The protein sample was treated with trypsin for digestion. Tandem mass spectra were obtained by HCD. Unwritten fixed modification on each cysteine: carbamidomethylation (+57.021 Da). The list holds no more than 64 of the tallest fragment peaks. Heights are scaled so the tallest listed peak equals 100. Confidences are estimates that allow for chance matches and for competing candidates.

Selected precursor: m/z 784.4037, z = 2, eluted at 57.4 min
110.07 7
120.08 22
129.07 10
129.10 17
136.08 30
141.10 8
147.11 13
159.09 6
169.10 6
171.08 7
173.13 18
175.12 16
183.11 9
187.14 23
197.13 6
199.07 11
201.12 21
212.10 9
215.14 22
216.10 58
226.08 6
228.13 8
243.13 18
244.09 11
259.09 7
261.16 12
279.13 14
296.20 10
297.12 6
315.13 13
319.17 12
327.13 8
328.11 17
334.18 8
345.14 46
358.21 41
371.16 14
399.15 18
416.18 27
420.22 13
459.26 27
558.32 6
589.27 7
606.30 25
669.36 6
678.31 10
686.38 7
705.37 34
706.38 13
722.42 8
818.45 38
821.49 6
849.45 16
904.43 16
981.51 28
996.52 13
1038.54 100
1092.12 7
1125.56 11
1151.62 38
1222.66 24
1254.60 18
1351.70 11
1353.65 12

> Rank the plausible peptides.
#1 LSIEEFYQVTPNK [very high]

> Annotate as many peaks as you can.
358.21 = y3; 136.08 = immonium Y; 459.26 = y4; 120.08 = immonium F; 201.12 = b2; 173.13 = a2; 1254.60 = y10; 129.10 = y1-H2O; 849.45 = y7; 147.11 = y1; 996.52 = y8; 261.16 = y2; 1125.56 = y9; 296.20 = b3-H2O; 183.11 = b2-H2O; 686.38 = y6; 558.32 = y5; 669.36 = y6-NH3
Likely co-fragmented peptide: TNEALGYIVWTGSR, 2+, precursor 783.90. Ions: 175.12 = y1; 216.10 = b2; 319.17 = y3; 345.14 = b3; 416.18 = b4; 420.22 = y4; 606.30 = y5; 705.37 = y6; 818.45 = y7; 981.51 = y8; 1038.54 = y9; 1151.62 = y10; 1222.66 = y11; 1351.70 = y12